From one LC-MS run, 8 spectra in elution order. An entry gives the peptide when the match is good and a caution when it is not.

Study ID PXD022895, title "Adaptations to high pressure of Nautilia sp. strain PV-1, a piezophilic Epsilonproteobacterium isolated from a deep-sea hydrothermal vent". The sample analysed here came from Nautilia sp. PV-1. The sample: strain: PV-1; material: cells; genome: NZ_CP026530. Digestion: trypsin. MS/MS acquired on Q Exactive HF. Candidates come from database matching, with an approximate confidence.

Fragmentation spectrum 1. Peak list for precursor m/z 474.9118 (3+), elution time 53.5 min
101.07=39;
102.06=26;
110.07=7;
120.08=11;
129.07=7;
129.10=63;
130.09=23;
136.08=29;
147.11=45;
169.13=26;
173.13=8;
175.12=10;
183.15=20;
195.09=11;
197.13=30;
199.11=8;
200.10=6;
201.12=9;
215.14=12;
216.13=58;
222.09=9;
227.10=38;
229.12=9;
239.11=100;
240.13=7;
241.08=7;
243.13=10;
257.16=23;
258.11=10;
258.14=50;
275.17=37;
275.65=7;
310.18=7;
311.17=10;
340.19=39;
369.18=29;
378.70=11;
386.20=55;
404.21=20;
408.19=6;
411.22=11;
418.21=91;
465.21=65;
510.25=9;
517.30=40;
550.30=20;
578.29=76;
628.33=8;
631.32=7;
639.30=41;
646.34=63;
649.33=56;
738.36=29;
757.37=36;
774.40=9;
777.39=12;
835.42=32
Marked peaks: no ion series assigned
Top hit: no confident match

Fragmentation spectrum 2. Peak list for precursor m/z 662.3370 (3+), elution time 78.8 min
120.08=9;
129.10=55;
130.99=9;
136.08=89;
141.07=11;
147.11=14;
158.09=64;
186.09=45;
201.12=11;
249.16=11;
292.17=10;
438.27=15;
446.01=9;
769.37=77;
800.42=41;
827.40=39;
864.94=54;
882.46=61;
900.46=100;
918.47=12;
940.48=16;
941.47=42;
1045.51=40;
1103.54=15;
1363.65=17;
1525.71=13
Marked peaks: no ion series assigned
Top hit: unidentified

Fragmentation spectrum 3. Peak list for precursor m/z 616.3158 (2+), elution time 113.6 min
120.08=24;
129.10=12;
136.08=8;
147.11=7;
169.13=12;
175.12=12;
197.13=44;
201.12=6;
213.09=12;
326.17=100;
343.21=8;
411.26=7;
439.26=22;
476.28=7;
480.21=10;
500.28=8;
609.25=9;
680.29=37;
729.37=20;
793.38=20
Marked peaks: 129.10 [y1-H2O], 147.11 [y1], 169.13 [a2], 197.13 [b2], 326.17 [b3], 411.26 [a4], 439.26 [b4], 480.21 [y4], 609.25 [y5], 680.29 [y6], 729.37 [y7-CH4SO], 793.38 [y7]
Top hit: (+26.02)-IGELIAEAM(+15.99)DK, probability 0.90
Modifications: an acetaldehyde adduct on the N-terminus and oxidation on M9 | Error: +0.4 ppm | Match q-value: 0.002 | Order not fixed by the main ion series: I1-G2, A8-D10

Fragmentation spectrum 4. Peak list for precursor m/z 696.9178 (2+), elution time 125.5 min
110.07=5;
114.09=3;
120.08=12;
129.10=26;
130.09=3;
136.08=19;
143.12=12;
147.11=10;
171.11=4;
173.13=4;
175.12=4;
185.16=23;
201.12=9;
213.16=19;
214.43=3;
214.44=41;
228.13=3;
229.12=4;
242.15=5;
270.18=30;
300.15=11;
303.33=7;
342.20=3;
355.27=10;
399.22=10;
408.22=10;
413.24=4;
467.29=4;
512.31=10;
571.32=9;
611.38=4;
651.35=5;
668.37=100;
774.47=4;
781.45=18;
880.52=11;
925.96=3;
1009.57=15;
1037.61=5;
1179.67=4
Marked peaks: 129.10 [y1-H2O], 130.09 [y1-NH3], 143.12 [internal LG-CO], 147.11 [y1], 171.11 [internal LG], 185.16 [a2], 201.12 [internal EV-CO], 213.16 [b2], 229.12 [internal EV], 270.18 [b3], 300.15 [internal GIE], 342.20 [internal IEV], 399.22 [internal GIEV], 408.22 [internal PPNV], 413.24 [internal LGIE], 512.31 [b5], 571.32 [y5], 611.38 [b6], 651.35 [y6-NH3], 668.37 [y6], 781.45 [y7], 880.52 [y8], 1009.57 [y9], 1179.67 [y11]
Top hit: VLGIEVLPPNVNK picked at isotope +1, probability 0.99
Modifications: none | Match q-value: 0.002 | Order not fixed by the main ion series: V1-L2, P9-N12

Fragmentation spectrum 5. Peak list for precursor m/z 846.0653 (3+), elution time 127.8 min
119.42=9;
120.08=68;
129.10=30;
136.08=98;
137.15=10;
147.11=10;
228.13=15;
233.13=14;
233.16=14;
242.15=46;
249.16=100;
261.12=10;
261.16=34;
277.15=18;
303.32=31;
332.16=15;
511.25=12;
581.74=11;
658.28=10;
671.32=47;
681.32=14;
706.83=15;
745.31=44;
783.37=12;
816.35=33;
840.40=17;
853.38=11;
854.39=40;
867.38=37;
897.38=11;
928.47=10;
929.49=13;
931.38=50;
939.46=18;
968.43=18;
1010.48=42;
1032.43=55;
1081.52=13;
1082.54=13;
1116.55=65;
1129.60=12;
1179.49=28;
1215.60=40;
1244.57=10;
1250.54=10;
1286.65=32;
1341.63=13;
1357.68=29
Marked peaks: 120.08 [imm F], 129.10 [y1-H2O], 136.08 [imm Y], 147.11 [y1], 228.13 [internal AGV], 242.15 [internal IAG], 249.16 [a2], 277.15 [b2], 511.25 [y4], 581.74 [y10-NH3 2+], 658.28 [y5], 681.32 [y6-CH4SO], 745.31 [y6], 816.35 [y7], 867.38 [y8-CH4SO], 931.38 [y8], 968.43 [y9-CH4SO], 1032.43 [y9], 1116.55 [b11], 1179.49 [y10], 1215.60 [b12], 1250.54 [y11], 1286.65 [b13], 1357.68 [b14]
Top hit: YIAGVFAHADAVAAFTN(+0.98)ASM(+15.99)NSYK, probability 0.99
Modifications: deamidation on N17 and oxidation on M20 | Error: +0.0 ppm | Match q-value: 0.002 | Order not fixed by the main ion series: Y1-I2, A3-A11, N21-Y23

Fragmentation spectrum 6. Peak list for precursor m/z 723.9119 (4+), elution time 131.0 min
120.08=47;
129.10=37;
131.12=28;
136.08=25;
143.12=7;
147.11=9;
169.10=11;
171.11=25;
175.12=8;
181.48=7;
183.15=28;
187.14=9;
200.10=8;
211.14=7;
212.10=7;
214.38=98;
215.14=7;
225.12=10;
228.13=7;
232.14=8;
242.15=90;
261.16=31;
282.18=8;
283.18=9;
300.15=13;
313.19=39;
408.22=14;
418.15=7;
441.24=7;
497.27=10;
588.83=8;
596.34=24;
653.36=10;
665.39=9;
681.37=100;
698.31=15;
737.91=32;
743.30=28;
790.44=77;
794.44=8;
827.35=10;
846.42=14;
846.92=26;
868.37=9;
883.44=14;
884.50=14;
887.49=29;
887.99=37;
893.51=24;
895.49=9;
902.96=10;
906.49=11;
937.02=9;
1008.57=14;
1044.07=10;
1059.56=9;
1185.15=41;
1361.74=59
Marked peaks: 136.08 [imm Y], 143.12 [internal GI-CO], 169.10 [internal AP], 171.11 [internal GI], 175.12 [y1], 183.15 [internal PI-CO], 187.14 [internal TI-CO], 200.10 [internal QA], 211.14 [internal PI], 212.10 [internal PN], 215.14 [internal TI], 225.12 [b2-NH3], 242.15 [b2], 282.18 [internal API], 283.18 [internal PGK], 300.15 [internal GIE], 313.19 [b3], 497.27 [internal PGKDV], 596.34 [internal PGKDVV], 665.39 [y5], 681.37 [y11 2+], 737.91 [y12 2+], 790.44 [y21 3+], 794.44 [y6], 887.49 [y15 2+], 887.99 [y15 2+ M+1], 893.51 [y7], 937.02 [y16 2+], 1044.07 [y18 2+], 1185.15 [y21 2+], 1361.74 [y11]
Top hit: IQAPIPGKDVVGIEIPNEKVETIYLR picked at isotope +1, probability 0.90
Modifications: none | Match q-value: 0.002 | Order not fixed by the main ion series: I1-Q2, P4-I5, P6-K8, D9-V10, G12-E14, P16-K19, T22-L25

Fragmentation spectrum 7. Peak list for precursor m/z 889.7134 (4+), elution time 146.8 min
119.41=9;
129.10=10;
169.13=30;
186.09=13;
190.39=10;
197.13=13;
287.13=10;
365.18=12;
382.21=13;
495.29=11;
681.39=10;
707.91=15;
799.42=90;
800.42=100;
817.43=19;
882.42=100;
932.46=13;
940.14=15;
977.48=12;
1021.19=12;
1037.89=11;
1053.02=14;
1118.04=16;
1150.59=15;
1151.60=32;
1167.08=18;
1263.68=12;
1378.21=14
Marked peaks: 186.09 [b2], 365.18 [b4-NH3], 382.21 [b4], 495.29 [b5], 882.42 [y15 2+], 940.14 [y24 3+], 1053.02 [y18 2+], 1167.08 [y20 2+]
Top hit: ANPVILEPIM(+15.99)KVEIEVPEEYMGDVIGDINRR picked at isotope +1, probability 0.60; alternatively none of these, probability 0.40

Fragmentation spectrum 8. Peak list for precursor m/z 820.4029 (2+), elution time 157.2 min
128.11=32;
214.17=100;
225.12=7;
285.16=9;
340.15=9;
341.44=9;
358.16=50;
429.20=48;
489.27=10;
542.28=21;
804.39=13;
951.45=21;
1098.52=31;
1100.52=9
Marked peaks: 128.11 [a1], 225.12 [b2-H2O], 340.15 [b3-H2O], 358.16 [b3], 429.20 [b4], 489.27 [y4], 542.28 [b5], 804.39 [y6], 951.45 [y7], 1098.52 [y8]
Top hit: (+42.01)-LSDALFFWENDLK, probability 0.90
Modifications: acetylation on the N-terminus | Error: -1.1 ppm | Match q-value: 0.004 | Order not fixed by the main ion series: L1-D3, W8-E9, N10-K13